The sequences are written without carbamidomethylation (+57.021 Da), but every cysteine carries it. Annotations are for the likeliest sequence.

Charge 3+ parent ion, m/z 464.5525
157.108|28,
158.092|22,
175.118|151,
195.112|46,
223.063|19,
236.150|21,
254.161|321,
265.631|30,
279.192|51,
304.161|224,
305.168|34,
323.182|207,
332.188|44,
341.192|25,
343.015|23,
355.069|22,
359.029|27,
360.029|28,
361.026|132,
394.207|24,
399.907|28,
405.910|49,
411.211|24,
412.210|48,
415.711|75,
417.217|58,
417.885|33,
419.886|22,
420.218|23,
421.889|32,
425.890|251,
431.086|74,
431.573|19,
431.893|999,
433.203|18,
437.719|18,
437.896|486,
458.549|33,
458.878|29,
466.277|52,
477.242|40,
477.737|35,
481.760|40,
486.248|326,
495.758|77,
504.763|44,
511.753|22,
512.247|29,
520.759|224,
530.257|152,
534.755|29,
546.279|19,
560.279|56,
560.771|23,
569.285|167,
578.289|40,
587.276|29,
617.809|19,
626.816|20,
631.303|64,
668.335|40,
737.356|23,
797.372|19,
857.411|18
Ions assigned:
y(1) +R: 175.118
y(2) +E: 304.161
y(3) +E: 433.203
y(4) +P: 530.257
y(4)(2+): 265.631
y(5) +T: 631.303
y(6)(2+) +R: 394.207
y(7)(2+) +S: 437.719
y(8)(2+) +P: 486.248
b(2) +RP: 254.161
y(1)-18: 157.108
y(1)-17: 158.092
y(4)-18: 512.247
y(7)-17: 857.411
y(8)-18(2+): 477.242
y(8)-17(2+): 477.737
y(9)-98(2+): 520.759
y(10)-98(2+): 569.285
b(2)-18: 236.150
b(3)-98: 323.182
b(6)-98(2+): 332.188
b(9)-98(2+): 495.758
b(10)-98(2+): 560.279
precursor-98(3+): 431.893
precursor-18(3+): 458.549
precursor-17(3+): 458.878
internal-PSR: 341.192
internal-PSRTPE: 668.335
y(2) M+1: 305.168
b(10)-98(2+) M+1: 560.771
Interpretation: RPS(+79.97)PSRTPEER
Assignment confidence: 95%
Molecular formula: C53H91N20O22P | Share of listed intensity explained: 64% | Backbone bonds with an ion: 9 of 10 | Organism: Homo sapiens | Precursor neutral mass: 1390.636 Da

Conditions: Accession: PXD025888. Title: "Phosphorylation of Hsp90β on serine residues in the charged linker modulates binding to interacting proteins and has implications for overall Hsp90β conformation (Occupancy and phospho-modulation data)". Sample source (organism): Homo sapiens. Run on Orbitrap Fusion.